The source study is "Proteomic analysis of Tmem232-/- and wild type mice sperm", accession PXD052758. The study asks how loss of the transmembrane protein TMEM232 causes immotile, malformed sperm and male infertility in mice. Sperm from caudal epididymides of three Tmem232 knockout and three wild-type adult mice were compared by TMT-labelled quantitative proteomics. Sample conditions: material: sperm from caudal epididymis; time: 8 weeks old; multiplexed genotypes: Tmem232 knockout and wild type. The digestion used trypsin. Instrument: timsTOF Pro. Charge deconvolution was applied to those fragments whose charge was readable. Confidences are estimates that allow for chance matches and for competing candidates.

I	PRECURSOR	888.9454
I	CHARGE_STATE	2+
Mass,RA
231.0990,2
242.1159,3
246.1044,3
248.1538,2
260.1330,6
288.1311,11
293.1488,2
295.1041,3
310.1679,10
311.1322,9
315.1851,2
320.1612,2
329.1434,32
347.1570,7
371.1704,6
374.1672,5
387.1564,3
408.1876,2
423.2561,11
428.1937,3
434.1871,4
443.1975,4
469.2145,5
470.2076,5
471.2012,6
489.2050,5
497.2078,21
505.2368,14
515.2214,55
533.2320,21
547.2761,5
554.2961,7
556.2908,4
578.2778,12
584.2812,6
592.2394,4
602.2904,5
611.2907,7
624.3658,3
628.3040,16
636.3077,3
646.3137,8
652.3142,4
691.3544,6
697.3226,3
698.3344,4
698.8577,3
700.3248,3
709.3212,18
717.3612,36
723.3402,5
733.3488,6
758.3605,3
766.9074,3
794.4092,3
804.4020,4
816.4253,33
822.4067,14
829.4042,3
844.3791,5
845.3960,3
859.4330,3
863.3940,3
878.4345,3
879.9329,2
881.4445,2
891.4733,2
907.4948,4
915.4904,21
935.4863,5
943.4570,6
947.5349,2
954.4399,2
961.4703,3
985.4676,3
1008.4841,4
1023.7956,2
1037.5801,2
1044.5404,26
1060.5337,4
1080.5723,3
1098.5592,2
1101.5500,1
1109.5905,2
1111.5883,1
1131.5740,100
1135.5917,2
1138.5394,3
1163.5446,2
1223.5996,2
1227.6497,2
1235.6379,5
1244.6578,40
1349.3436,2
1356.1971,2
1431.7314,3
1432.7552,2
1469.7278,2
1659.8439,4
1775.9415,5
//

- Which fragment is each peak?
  {"y3": 423.26, "y4": 554.30, "y5": 717.36, "y6": 816.43, "y7": 915.49, "y8": 1044.54, "y9": 1131.57, "y10": 1244.66, "b3": 246.10, "b4": 347.16, "b5": 533.23, "b6": 646.31, "b7": 733.35, "b9": 961.47, "b10": 1060.53, "b11": 1223.60, "y2-NH3": 293.15, "y5-NH3": 700.32, "y10-NH3": 1227.65, "b4-H2O": 329.14, "b5-H2O": 515.22, "b6-H2O": 628.30, "b8-H2O": 844.38, "b9-H2O": 943.46, "a5": 505.24, "p-H2O++": 879.93, "internal TW": 288.13}

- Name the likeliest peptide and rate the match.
  SGTTWISEVVYMIYK
Certainty: confident
Lower-ranked matches: nothing close

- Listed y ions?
  y3, y4, y5, y6, y7, y8, y9 and y10.

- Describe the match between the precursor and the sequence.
  Computed m/z 888.9475, giving -2.3 ppm error.

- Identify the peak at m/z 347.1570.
  m/z 347.1570 is identified as b4, representing the first 4 residues (SGTT), charge 1+.

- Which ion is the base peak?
  For m/z 1131.5740, the assignment is y9: the last 9 residues (SEVVYMIYK), charge 1+.